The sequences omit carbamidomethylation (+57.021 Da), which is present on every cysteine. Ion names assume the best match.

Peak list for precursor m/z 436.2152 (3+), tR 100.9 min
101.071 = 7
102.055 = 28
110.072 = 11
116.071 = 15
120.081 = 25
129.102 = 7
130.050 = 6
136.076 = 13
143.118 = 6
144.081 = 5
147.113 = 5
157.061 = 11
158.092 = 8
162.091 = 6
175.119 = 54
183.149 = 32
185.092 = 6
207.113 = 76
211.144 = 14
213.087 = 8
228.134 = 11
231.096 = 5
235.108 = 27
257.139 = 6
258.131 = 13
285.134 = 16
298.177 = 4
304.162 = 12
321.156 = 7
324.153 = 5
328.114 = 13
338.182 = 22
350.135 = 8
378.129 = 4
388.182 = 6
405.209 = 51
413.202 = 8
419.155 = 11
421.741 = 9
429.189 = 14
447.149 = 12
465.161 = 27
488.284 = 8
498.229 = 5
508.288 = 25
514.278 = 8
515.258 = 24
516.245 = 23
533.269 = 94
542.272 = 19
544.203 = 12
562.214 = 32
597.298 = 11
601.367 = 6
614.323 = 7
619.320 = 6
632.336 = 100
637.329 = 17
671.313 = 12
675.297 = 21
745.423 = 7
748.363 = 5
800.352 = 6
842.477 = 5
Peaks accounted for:
* 175.12 = y1 +R
* 304.16 = y2 +E
* 405.21 = y3 +T
* 533.27 = y4 +Q
* 632.34 = y5 +V
* 745.42 = y6 +I
* 842.48 = y7 +P
* 421.74 = y7²⁺
* 235.11 = b2 +SF
* 350.14 = b3 +D
* 465.16 = b4 +D
* 562.21 = b5 +P
* 675.30 = b6 +I
* 158.09 = y1-NH3
* 388.18 = y3-NH3
* 515.26 = y4-H2O
* 516.25 = y4-NH3
* 258.13 = y4-H2O²⁺
* 614.32 = y5-H2O
* 447.15 = b4-H2O
* 544.20 = b5-H2O
* 207.11 = a2
* 183.15 = int. PI-CO
* 185.09 = int. DP-CO
* 211.14 = int. PI
* 213.09 = int. DP
* 228.13 = int. VQ
* 231.10 = int. TE
* 328.11 = int. DDP
* 378.13 = int. FDD
* 101.07 = immonium Q
* 102.06 = immonium E
* 120.08 = immonium F
Sequence: SFDDPIVQTER, 0.99
Modifications: none | Elemental formula: C56H87N15O21 | Precursor mass error: +2.8 ppm | Bonds covered: 9 of 10 | Source protein: Heat shock 70 kDa protein 4L (HSPA4L, O95757) | Organism: Homo sapiens | Order not fixed by the main ion series: S1-F2

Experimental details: Organism: Homo sapiens. Recorded for this sample: material: colorectal tissue, microdissected cells (FFPE); clinical group: cancer. Protease used: trypsin. Ion dissociation was performed by HCD.